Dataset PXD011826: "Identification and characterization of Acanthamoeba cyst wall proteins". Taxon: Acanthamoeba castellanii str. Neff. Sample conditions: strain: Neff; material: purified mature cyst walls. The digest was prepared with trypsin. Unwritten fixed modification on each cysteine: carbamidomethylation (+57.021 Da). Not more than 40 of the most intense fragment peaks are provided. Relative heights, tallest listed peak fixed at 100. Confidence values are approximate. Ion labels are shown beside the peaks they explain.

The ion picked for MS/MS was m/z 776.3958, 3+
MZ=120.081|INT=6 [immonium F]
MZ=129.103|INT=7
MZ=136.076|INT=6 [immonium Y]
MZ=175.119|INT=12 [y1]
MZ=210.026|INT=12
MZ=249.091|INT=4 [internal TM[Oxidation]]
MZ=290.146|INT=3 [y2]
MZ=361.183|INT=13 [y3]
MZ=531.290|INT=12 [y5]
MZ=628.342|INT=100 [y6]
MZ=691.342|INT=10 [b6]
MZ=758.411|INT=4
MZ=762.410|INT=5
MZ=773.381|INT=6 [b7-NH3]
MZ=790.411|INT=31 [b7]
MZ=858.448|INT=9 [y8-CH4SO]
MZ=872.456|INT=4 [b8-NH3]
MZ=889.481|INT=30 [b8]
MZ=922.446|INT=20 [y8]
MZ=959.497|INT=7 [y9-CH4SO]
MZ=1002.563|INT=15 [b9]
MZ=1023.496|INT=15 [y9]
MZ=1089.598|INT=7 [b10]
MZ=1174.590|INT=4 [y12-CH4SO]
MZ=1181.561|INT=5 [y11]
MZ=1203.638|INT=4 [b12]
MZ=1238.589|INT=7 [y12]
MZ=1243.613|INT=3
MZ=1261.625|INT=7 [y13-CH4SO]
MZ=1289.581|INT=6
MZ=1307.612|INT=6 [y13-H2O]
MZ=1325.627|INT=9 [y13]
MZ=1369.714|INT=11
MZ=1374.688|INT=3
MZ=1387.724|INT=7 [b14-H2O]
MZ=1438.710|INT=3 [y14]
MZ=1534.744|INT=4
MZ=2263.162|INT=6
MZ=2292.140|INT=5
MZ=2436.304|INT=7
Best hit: KDLYGNVVLSGGTTM[Oxidation]FPGIADR [99%]
Modifications: oxidation on M15; Formula: C102H163N27O33S; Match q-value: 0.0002; Neutral mass: 2326.166 Da